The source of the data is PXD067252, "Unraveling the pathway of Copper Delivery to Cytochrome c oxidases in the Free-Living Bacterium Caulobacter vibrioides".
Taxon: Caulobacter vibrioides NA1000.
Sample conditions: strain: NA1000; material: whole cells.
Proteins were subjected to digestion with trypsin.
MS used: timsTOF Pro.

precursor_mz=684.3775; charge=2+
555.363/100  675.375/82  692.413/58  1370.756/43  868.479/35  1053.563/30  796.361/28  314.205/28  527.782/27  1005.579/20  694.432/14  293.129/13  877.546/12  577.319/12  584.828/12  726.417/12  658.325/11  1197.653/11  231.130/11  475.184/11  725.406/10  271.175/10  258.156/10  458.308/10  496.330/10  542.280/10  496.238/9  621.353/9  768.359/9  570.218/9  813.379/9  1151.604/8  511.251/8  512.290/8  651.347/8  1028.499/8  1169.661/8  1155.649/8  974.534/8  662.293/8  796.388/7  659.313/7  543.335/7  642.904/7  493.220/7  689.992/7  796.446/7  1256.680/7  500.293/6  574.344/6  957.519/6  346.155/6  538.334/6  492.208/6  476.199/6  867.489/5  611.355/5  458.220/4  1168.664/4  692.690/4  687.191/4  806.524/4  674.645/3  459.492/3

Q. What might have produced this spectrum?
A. QAYEALHPGLLR
Confidence: 99%

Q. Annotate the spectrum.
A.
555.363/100[y5+]  675.375/82[precursor-H2O++]  692.413/58[y6+]  1370.756/43[unassigned]  868.479/35[unassigned]  1053.563/30[unassigned]  796.361/28[b7-NH3+]  314.205/28[unassigned]  527.782/27[unassigned]  1005.579/20[y9+]  694.432/14[unassigned]  293.129/13[unassigned]  877.546/12[unassigned]  577.319/12[unassigned]  584.828/12[y10++]  726.417/12[unassigned]  658.325/11[b6-H2O+]  1197.653/11[unassigned]  231.130/11[unassigned]  475.184/11[b4-NH3+]  725.406/10[unassigned]  271.175/10[y2-NH3+]  258.156/10[unassigned]  458.308/10[y4+]  496.330/10[unassigned]  542.280/10[unassigned]  496.238/9[unassigned]  621.353/9[unassigned]  768.359/9[unassigned]  570.218/9[unassigned]  813.379/9[b7+]  1151.604/8[y10-NH3+]  511.251/8[unassigned]  512.290/8[unassigned]  651.347/8[unassigned]  1028.499/8[unassigned]  1169.661/8[unassigned]  1155.649/8[unassigned]  974.534/8[unassigned]  662.293/8[unassigned]  796.388/7[unassigned]  659.313/7[b6-NH3+]  543.335/7[unassigned]  642.904/7[unassigned]  493.220/7[unassigned]  689.992/7[unassigned]  796.446/7[unassigned]  1256.680/7[unassigned]  500.293/6[unassigned]  574.344/6[unassigned]  957.519/6[unassigned]  346.155/6[unassigned]  538.334/6[y5-NH3+]  492.208/6[b4+]  476.199/6[unassigned]  867.489/5[unassigned]  611.355/5[unassigned]  458.220/4[unassigned]  1168.664/4[y10+]  692.690/4[unassigned]  687.191/4[unassigned]  806.524/4[unassigned]  674.645/3[unassigned]  459.492/3[unassigned]
Further peaks fit a co-eluting peptide: TIVWAANVHTVR [z=2] - b3+ 314.205, y4+ 512.290, y6+ 725.406, y7+ 796.446, y9+ 1053.563